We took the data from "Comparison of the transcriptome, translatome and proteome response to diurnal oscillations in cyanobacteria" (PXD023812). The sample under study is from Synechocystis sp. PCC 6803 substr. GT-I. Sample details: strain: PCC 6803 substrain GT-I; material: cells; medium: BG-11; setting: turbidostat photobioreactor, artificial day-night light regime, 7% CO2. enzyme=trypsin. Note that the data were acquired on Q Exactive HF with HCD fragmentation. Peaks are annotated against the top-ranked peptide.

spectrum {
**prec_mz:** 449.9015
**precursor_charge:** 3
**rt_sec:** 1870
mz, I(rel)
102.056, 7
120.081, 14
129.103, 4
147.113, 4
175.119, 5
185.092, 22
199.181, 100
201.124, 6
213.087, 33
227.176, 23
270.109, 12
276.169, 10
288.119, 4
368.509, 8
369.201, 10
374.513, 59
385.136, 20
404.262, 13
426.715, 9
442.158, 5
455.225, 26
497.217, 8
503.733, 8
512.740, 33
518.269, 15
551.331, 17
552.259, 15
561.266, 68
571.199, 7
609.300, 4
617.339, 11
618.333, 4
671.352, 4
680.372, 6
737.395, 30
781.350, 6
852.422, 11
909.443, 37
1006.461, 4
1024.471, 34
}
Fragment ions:
147.113,y1
404.262,y3
551.331,y4
276.169,y4^2
680.372,y5
737.395,y6
369.201,y6^2
852.422,y7
426.715,y7^2
909.443,y8
455.225,y8^2
1024.471,y9
512.740,y9^2
561.266,y10^2
374.513,y10^3
227.176,b2
129.103,y1-H2O
1006.461,y9-H2O
503.733,y9-H2O^2
552.259,y10-H2O^2
609.300,y11-NH3^2
199.181,a2
185.092,internal PD-CO
213.087,internal PD
270.109,internal PDG
385.136,internal PDGN(+0.98)
442.158,internal PDGN(+0.98)G
571.199,internal PDGN(+0.98)GE
102.056,imm(E)
120.081,imm(F)
Rank 1: LLPDGN(+0.98)GEFTRK
Confidence: 0.99
PTMs: deamidation on N6; Elemental formula: C59H94N16O20; Calculated monoisotopic mass: 1346.6830 Da; Precursor error: -0.3 ppm; Backbone bonds with an ion: 9 of 11; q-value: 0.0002; Protein: Peroxiredoxin sll1621 (sll1621, P73728); Species: Synechocystis sp.